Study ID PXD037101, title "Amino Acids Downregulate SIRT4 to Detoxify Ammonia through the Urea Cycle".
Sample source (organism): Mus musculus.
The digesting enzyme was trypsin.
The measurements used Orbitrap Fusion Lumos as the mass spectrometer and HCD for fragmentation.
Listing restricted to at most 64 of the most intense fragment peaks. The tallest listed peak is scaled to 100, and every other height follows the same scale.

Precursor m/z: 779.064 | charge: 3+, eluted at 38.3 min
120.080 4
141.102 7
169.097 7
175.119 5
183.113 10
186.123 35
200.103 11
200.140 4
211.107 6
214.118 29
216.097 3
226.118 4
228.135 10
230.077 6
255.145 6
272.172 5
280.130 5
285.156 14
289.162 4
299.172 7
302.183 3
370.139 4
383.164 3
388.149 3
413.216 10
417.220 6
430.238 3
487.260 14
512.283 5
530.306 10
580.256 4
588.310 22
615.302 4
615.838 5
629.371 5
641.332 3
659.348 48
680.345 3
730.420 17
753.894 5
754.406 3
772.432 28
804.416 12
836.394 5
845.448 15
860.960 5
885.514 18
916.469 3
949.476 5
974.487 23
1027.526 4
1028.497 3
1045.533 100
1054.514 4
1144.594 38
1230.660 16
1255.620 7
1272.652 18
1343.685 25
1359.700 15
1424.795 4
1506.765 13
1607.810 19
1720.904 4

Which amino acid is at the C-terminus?
That is arginine (R).

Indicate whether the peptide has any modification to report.
Yes, modified as follows: carbamidomethylation on K11 and carbamidomethylation on C12.

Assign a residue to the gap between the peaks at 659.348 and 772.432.
The step is 113.084; leucine or isoleucine (L/I) has residue mass 113.084 and matches it.

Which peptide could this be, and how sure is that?
LNDGSQITFEK(+57.02)C(+57.02)LIATGGTPR
ID confidence: probable

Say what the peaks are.
immonium F	120.080
y1+	175.119
a2+	200.140
b2-NH3+	211.107
internal SQ	216.097
b2+	228.135
internal ND	230.077
y2-NH3+	255.145
y2+	272.172
b4-NH3+	383.164
internal DGSQ	388.149
y4-NH3+	413.216
y4+	430.238
y5+	487.260
y6+	588.310
y11++	615.838
y7-H2O+	641.332
y7+	659.348
y12++	680.345
y13++	753.894
y8-H2O+	754.406
y8+	772.432
y14++	804.416
y15++	860.960
y9+	885.514
y16-NH3++	916.469
y10-H2O+	1027.526
y10+	1045.533
y19++	1054.514
y11+	1230.660
y12+	1359.700
y13+	1506.765
y14+	1607.810
y15+	1720.904

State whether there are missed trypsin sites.
Missed cleavages: none.

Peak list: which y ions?
y1, y2, y4, y5, y6, y7, y8, y9, y10, y11, y12, y13, y14, y15 and y19.

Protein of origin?
Apoptosis-inducing factor 1, mitochondrial (Aifm1, Q9Z0X1), residues 244 to 264.